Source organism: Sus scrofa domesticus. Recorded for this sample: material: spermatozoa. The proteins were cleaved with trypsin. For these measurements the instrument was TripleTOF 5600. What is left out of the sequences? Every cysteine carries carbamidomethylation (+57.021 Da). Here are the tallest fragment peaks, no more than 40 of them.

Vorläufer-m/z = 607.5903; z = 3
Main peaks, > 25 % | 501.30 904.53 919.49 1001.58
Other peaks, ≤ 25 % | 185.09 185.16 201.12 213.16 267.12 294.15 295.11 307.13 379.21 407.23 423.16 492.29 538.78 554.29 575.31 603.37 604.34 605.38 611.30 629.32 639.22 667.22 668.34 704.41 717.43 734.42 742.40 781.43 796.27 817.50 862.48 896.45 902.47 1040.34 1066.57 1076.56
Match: SEDDGYEEDINFLM[Oxidation]K, probability 0.90
Calculated mass: 1819.7458 Da
Intensity explained: 17%
Backbone bonds with an ion: 7 of 14
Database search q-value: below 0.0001
Precursor neutral mass: 1819.749 Da
Stretches of unproven order: S1-Y6, N11-F12, M14-K15
Fragment annotation: 294.15 y2 | 407.23 y3 | 668.34 y5 | 781.43 y6 | 896.45 y7 | 667.22 b6 | 796.27 b7 | 1040.34 b9 | 604.34 y5-CH4SO | 717.43 y6-CH4SO | 639.22 a6